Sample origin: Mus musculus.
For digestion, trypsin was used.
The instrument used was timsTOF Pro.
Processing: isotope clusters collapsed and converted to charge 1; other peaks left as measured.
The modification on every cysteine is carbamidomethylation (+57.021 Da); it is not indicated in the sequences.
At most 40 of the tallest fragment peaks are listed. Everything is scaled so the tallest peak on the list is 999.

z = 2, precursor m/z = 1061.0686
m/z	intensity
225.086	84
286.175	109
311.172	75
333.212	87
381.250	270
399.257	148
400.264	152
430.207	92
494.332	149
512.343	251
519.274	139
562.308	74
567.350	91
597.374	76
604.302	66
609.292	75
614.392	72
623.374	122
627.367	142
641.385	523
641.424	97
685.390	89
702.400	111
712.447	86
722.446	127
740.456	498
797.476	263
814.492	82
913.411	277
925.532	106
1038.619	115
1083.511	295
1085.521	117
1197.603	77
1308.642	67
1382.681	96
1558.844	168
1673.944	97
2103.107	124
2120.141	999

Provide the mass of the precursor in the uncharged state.
2120.123 Da. Working: subtract the proton mass 1.00728 from the m/z, then multiply by 2.

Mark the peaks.
| m/z | ion |
|---|---|
| 286.175 | b3+ |
| 333.212 | y3+ |
| 381.250 | b4-H2O+ |
| 399.257 | b4+ |
| 494.332 | b5-H2O+ |
| 512.343 | b5+ |
| 519.274 | y5+ |
| 623.374 | b6-H2O+ |
| 641.385 | b6+ |
| 722.446 | b7-H2O+ |
| 740.456 | b7+ |
| 797.476 | b8+ |
| 913.411 | y8+ |
| 925.532 | b9+ |
| 1038.619 | b10+ |
| 1083.511 | y10+ |

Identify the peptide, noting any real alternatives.
ALTLLEVGQIAVCSFGESVK
Est. probability: 0.99

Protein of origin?
Midasin (Mdn1, A2ANY6), residues 5407 to 5426.

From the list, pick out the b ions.
b3, b4, b5, b6, b7, b8, b9 and b10.

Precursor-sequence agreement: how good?
The calculated m/z is 1061.0666, so the error is +1.8 ppm.